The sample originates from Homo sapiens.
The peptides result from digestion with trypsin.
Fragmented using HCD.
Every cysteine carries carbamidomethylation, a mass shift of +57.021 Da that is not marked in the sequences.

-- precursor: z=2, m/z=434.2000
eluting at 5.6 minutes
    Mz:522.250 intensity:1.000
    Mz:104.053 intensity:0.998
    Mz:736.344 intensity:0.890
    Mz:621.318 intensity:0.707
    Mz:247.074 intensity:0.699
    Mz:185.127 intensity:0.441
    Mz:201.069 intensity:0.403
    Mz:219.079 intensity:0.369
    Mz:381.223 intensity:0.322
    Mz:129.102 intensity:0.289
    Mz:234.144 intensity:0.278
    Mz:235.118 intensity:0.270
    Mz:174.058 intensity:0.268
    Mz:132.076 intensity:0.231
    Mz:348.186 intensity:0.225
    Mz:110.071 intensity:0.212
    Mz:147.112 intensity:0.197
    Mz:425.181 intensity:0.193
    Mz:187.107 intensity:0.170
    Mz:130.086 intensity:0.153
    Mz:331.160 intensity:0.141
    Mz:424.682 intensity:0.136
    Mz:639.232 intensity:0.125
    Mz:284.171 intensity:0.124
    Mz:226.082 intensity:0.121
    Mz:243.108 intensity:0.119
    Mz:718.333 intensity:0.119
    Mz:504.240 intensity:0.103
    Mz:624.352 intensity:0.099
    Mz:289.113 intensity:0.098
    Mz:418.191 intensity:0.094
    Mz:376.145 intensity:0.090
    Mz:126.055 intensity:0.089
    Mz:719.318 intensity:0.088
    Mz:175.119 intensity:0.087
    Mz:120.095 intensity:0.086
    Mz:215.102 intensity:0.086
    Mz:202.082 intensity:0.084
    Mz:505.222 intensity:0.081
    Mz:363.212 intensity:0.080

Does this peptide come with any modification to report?
No, none to report.

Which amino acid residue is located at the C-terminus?
It is lysine (K).

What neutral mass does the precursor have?
866.385 Da, found by subtracting 1.00728 from the m/z and multiplying the difference by 2.

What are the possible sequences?
1. MDVSSNSK, probability 90%

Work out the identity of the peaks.
imm(M) (104.053); y_1-H2O (129.102); y_1-NH3 (130.086); y_1 (147.112); int VS (187.107); int SN (202.082); int DV (215.102); a_2 (219.079); y_2 (234.144); b_2 (247.074); int SSN (289.113); y_3-NH3 (331.160); y_3 (348.186); int SSNS (376.145); y_4-NH3 (418.191); y_5-H2O (504.240); y_5-NH3 (505.222); y_5 (522.250); y_6 (621.318); y_7-H2O (718.333); y_7-NH3 (719.318); y_7 (736.344)

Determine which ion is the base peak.
The annotation at m/z 522.250 is y_5, which stands for the last 5 residues (SSNSK), charge 1+.